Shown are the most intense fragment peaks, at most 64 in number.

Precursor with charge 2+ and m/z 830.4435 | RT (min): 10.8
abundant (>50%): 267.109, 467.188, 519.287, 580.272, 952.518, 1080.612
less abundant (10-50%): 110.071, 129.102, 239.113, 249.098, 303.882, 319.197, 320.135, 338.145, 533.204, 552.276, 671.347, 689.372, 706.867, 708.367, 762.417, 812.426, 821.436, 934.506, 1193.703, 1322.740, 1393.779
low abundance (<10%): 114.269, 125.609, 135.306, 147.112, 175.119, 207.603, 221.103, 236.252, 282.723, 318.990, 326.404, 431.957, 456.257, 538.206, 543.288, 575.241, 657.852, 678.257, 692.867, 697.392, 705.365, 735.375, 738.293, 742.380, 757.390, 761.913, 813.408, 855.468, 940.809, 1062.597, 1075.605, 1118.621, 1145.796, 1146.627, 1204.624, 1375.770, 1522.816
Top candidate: HEAEIKPLAQSHATK 70%; HEAELKPLAQSHATK 30%
The sequence fits with Ile and with Leu.
Precursor neutral mass: 1658.872 Da
Peak annotations for the leading candidate: 952.518 -> y(9), 267.109 -> b(2), 467.188 -> b(4), 580.272 -> b(5), 1080.612 -> y(10), 1393.779 -> y(13), 110.071 -> imm H, 821.436 -> prec-18^2, 708.367 -> b(6), 1193.703 -> y(11), 706.867 -> b(13)^2, 320.135 -> b(3)-18, 671.347 -> y(6), 1322.740 -> y(12), 129.102 -> y(1)-18, 319.197 -> y(3), 239.113 -> a(2), 249.098 -> b(2)-18, 338.145 -> b(3), 934.506 -> y(9)-18, 552.276 -> a(5), 697.392 -> y(13)^2, 757.390 -> b(14)^2, 543.288 -> y(5), 1522.816 -> y(14), 761.913 -> y(14)^2, 147.112 -> y(1), 742.380 -> y(7), 1375.770 -> y(13)-18, 855.468 -> y(8), 1204.624 -> b(11), 1062.597 -> y(10)-18, 456.257 -> y(4)

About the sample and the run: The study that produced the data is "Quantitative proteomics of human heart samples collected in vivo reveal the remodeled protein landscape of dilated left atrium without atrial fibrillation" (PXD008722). The material is from Homo sapiens. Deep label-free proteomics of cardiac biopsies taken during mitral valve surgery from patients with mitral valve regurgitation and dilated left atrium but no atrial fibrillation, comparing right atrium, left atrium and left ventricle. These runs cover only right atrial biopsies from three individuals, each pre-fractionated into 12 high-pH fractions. Sample conditions: material: right atrium biopsy; clinical group: mitral valve regurgitation; fraction: 6. Cleaved with trypsin. Mass spectrometer: Q Exactive. Fragmentation method: HCD.